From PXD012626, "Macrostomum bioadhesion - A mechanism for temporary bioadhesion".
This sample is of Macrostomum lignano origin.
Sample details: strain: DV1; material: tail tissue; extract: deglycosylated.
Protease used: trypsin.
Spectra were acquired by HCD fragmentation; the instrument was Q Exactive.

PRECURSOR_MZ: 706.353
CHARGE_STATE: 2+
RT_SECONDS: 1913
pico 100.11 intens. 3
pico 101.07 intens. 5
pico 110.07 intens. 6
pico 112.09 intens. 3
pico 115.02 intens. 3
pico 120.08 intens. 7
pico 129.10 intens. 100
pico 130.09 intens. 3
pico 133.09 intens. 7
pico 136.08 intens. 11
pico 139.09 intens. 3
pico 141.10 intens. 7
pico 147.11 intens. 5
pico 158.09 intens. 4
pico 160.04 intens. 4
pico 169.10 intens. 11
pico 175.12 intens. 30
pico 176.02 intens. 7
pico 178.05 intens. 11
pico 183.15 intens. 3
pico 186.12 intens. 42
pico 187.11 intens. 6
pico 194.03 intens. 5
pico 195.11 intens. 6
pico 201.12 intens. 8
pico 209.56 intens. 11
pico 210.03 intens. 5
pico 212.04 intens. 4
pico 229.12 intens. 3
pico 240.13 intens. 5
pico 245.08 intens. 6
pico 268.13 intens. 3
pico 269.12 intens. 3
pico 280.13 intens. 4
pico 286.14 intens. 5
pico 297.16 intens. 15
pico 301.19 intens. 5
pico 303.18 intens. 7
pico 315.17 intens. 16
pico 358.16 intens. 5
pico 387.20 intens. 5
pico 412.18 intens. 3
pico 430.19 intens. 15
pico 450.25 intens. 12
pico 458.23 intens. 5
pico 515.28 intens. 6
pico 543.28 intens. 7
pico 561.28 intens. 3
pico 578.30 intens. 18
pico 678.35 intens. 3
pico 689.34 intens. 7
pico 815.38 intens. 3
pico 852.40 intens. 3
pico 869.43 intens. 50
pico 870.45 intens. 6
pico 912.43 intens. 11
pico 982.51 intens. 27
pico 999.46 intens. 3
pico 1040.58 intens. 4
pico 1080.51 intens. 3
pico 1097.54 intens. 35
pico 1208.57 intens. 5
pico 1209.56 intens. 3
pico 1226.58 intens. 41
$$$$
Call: GKEDLYQQFQR, probability 0.99
Modifications: none
Formula: C62H94N18O20
Explained intensity: 61%
Measured neutral mass: 1410.691 Da
Order not fixed by the main ion series: G1-K2, Y6-Q7
Assigned peaks:
101.07  imm Q
112.09  imm R-17
120.08  imm F
136.08  imm Y
158.09  y1-17
169.10  b2-17
175.12  y1
186.12  b2
201.12  int. DL-28
229.12  int. DL
245.08  int. ED
297.16  b3-18
303.18  y2
315.17  b3
358.16  int. EDL
412.18  b4-18
430.19  b4
450.25  y3
515.28  a5
543.28  b5
561.28  y4-17
578.30  y4
689.34  y5-17
852.40  y6-17
869.43  y6
982.51  y7
1080.51  y8-17
1097.54  y8
1208.57  y9-18
1209.56  y9-17
1226.58  y9